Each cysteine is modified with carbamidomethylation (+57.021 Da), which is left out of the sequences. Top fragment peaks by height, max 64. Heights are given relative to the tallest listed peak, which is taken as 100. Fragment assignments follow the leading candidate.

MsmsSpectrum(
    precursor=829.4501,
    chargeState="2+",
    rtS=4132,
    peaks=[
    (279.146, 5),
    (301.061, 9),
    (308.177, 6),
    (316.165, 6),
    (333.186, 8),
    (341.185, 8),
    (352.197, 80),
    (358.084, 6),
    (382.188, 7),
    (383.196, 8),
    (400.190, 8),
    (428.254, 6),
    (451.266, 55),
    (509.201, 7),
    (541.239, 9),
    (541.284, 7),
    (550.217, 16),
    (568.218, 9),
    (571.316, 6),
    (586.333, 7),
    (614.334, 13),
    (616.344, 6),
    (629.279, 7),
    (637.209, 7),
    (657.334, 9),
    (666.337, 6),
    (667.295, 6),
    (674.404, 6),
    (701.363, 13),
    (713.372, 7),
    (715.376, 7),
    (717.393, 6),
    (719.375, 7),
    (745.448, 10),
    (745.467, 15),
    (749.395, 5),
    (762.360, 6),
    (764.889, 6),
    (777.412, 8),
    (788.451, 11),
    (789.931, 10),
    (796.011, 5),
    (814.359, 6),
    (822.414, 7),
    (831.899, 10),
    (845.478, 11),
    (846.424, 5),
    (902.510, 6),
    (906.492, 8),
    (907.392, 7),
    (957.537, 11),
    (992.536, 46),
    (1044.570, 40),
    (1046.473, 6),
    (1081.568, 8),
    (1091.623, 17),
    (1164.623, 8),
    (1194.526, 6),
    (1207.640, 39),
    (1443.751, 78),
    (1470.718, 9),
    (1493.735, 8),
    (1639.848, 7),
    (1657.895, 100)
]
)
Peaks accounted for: 333.186 is y3; 745.448 is y7; 957.537 is y9; 1044.570 is y10; 1207.640 is y11; 1443.751 is y13; 352.197 is b3; 451.266 is b4; 614.334 is b5; 701.363 is b6; 316.165 is y3-NH3; 713.372 is y13-H2O^2; 586.333 is a5; 1657.895 is precursor
Peptide call: TIHVYSPDSLIVGTR, 99%
PTMs: none | Monoisotopic mass: 1656.8835 Da | Explained intensity: 52% | Cleavages seen: 7 of 14 | Source protein: Universal stress protein A family protein C25B2.10 (SPBC25B2.10, O74782) | Measured neutral mass: 1656.886 Da | Residues whose order the peaks leave open: T1-I2, P7-D8, S9-V12, G13-R15

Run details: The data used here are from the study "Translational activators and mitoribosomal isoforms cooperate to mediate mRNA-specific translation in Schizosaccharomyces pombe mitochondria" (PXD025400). Derived from Schizosaccharomyces pombe 927. Sample details: material: mitochondria; extract: anti-cMyc immunoprecipitate. Cleavage enzyme: trypsin. The measurements were made on timsTOF Pro.